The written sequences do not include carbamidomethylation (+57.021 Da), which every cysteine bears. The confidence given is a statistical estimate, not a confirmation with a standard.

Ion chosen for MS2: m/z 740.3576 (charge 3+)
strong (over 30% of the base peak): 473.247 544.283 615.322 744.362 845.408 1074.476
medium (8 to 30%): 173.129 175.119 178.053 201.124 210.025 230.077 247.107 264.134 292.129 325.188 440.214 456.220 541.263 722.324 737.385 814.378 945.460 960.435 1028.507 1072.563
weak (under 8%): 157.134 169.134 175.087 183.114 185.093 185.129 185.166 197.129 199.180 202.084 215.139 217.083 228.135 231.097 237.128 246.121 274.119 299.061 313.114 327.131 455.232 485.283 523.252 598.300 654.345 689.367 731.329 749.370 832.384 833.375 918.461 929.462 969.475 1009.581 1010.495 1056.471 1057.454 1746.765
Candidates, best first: {"QYPVQDTLTVNDTEAAPSNR": "99%"}
Modifications: none; Formula: C93H147N27O36; Source protein: Protein SKG6 (SKG6, P32900); Location: 456-475; Species: Saccharomyces cerevisiae; Neutral mass: 2218.051 Da
Labelled peaks:
mz,ion
175.12,y1
473.25,y4
237.13,y4++
544.28,y5
615.32,y6
744.36,y7
845.41,y8
960.44,y9
1074.48,y10
292.13,b2
731.33,b6
832.38,b7
945.46,b8
455.23,y4-H2O
456.22,y4-NH3
1056.47,y10-H2O
1057.45,y10-NH3
274.12,b2-H2O
598.30,b5-H2O
814.38,b7-H2O
1028.51,b9-H2O
264.13,a2
169.13,internal PV-CO
173.13,internal TV-CO
183.11,internal TV-H2O
185.09,internal PS
197.13,internal PV
201.12,internal TV
202.08,internal SN
215.14,internal TL
217.08,internal DT
228.14,internal VQ
230.08,internal ND
231.10,internal TE
325.19,internal PVQ
440.21,internal PVQD
541.26,internal PVQDT
654.35,internal PVQDTL

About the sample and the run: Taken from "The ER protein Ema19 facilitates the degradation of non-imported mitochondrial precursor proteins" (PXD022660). Species listed for the study: Chlamydomonas reinhardtii and Saccharomyces cerevisiae. enzyme=trypsin. Run on Q Exactive HF. Fragments with a clear isotope pattern were recalculated as singly charged ions.